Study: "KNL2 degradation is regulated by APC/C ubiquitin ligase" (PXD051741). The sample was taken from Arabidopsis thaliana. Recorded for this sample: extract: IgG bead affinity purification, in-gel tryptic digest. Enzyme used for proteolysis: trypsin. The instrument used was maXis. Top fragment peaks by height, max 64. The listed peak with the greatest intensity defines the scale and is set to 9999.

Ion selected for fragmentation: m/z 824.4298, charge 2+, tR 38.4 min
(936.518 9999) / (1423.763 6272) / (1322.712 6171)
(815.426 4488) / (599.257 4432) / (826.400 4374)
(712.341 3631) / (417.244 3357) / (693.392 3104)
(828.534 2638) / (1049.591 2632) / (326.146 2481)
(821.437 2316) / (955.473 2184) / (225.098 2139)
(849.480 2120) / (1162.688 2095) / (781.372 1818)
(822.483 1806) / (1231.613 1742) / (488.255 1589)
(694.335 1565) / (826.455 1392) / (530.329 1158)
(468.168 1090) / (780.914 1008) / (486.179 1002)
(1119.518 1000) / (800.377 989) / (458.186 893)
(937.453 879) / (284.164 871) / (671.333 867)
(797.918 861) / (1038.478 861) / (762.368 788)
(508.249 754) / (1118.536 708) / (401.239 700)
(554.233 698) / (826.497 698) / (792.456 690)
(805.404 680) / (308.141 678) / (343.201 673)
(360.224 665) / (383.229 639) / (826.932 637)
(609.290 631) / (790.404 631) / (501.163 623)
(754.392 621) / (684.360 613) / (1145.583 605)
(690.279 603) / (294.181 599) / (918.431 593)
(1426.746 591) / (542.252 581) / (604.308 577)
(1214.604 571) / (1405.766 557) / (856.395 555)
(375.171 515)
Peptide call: SHTC[+57.0215]LLSGVYIGNVK
Estimated probability: 99%
PTMs: carbamidomethylation on C4
Elemental formula: C72H118N20O22S
Monoisotopic mass: 1646.8450 Da
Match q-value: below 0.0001
Species: Arabidopsis thaliana
Neutral mass: 1646.845 Da
Marked peaks: y9+ (936.518) | y13+ (1423.763) | y12+ (1322.712) | p-H2O++ (815.426) | b5+ (599.257) | b6+ (712.341) | y4+ (417.244) | y6+ (693.392) | y10+ (1049.591) | b3+ (326.146) | b9+ (955.473) | b2+ (225.098) | y8+ (849.480) | y11+ (1162.688) | b7-H2O+ (781.372) | b11+ (1231.613) | internal TC[+57.0215]LL (488.255) | b6-H2O+ (694.335) | y5+ (530.329) | b4-H2O+ (468.168) | y14++ (780.914) | b4+ (486.179) | b9-H2O+ (937.453) | b10+ (1118.536) | y7+ (792.456) | y3-NH3+ (343.201) | y3+ (360.224) | y13-H2O+ (1405.766) | b8+ (856.395) | internal TC[+57.0215]L (375.171)